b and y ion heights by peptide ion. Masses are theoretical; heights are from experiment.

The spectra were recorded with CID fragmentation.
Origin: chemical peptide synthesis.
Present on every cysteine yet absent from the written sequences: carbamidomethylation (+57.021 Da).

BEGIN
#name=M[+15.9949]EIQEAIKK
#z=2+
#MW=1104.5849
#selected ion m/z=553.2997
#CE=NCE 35
230.168 [2%] y4(2+)
275.208 [29%] y2
277.085 [37%] b2
388.292 [15%] y3
390.169 [56%] b3
415.261 [18%] y7(2+)
459.329 [31%] y4
480.247 [15%] b8(2+)
518.228 [16%] b4
588.372 [32%] y5
647.271 [13%] b5
716.430 [74%] y6
718.308 [24%] b6
829.514 [100%] y7
831.392 [35%] b7
958.557 [27%] y8
959.487 [21%] b8
END

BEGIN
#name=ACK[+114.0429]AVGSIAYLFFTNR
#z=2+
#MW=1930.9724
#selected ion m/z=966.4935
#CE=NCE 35
289.162 [2%] y2
390.210 [11%] y3
474.213 [9%] b3
486.750 [3%] b9(2+)
537.278 [30%] y4
545.250 [10%] b4
616.327 [3%] y10(2+)
644.318 [30%] b5
644.838 [5%] y11(2+)
684.346 [52%] y5
701.340 [7%] b6
771.892 [2%] b13(2+)
788.372 [7%] b7
797.430 [38%] y6
822.416 [2%] b14(2+)
850.960 [20%] y14(2+)
879.438 [2%] b15(2+)
901.456 [25%] b8
930.975 [6%] y15(2+)
960.494 [11%] y7
972.493 [2%] b9
1031.531 [54%] y8
1135.556 [18%] b10
1144.615 [19%] y9
1231.647 [21%] y10
1248.641 [27%] b11
1288.668 [100%] y11
1387.737 [29%] y12
1395.709 [26%] b12
1458.774 [25%] y13
1542.777 [10%] b13
1643.825 [4%] b14
1700.912 [1%] y14
1757.868 [2%] b15
END

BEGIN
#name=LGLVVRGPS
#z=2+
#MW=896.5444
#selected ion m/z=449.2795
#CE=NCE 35
171.113 [7%] b2
203.103 [3%] y2
260.124 [10%] y3
284.197 [32%] b3
307.685 [2%] y6(2+)
364.227 [30%] y7(2+)
383.265 [43%] b4
392.737 [2%] y8(2+)
396.758 [9%] b8(2+)
416.225 [24%] y4
482.334 [7%] b5
515.294 [100%] y5
614.362 [50%] y6
638.435 [16%] b6
695.456 [4%] b7
727.446 [12%] y7
784.468 [10%] y8
END

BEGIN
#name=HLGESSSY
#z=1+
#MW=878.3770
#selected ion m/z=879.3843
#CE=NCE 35
251.150 [31%] b2
269.113 [4%] y2
308.172 [4%] b3
356.145 [4%] y3
437.214 [83%] b4
443.177 [13%] y4
524.246 [53%] b5
572.220 [5%] y5
611.278 [93%] b6
629.241 [56%] y6
698.310 [100%] b7
742.325 [71%] y7
END

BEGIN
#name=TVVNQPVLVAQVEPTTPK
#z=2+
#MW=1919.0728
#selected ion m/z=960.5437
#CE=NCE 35
300.192 [1%] b3
345.213 [2%] y3
414.235 [2%] b4
542.293 [15%] b5
543.314 [39%] y5
591.840 [1%] y11(2+)
639.346 [1%] b6
672.356 [19%] y6
689.901 [2%] y13(2+)
738.414 [4%] b7
753.930 [2%] y14(2+)
771.425 [9%] y7
810.951 [10%] y15(2+)
851.499 [10%] b8
860.486 [16%] y16(2+)
899.483 [15%] y8
950.567 [8%] b9
970.520 [44%] y9
1021.604 [4%] b10
1069.589 [26%] y10
1149.663 [4%] b11
1182.673 [17%] y11
1248.731 [9%] b12
1281.741 [4%] y12
1377.774 [17%] b13
1378.794 [100%] y13
1506.853 [5%] y14
1575.874 [1%] b15
1620.896 [2%] y15
1676.922 [4%] b16
END

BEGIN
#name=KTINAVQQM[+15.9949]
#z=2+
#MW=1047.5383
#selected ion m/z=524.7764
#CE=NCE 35
166.053 [15%] y1
230.150 [2%] b2
294.112 [35%] y2
343.234 [11%] b3
422.170 [64%] y3
442.253 [10%] b8(2+)
457.277 [10%] b4
528.314 [1%] b5
592.276 [17%] y5
627.382 [100%] b6
706.319 [18%] y6
755.441 [57%] b7
819.403 [5%] y7
883.500 [43%] b8
920.451 [1%] y8
END

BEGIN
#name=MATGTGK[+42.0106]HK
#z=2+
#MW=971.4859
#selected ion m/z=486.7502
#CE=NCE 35
147.113 [5%] y1
203.085 [15%] b2
256.153 [2%] y4(2+)
284.172 [10%] y2
304.133 [15%] b3
306.677 [1%] y5(2+)
335.188 [4%] y6(2+)
345.168 [3%] b7(2+)
361.154 [5%] b4
385.711 [100%] y7(2+)
421.230 [39%] y8(2+)
454.277 [15%] y3
462.202 [22%] b5
511.299 [22%] y4
612.346 [20%] y5
669.368 [41%] y6
689.329 [2%] b7
770.416 [56%] y7
826.388 [15%] b8
841.453 [17%] y8
END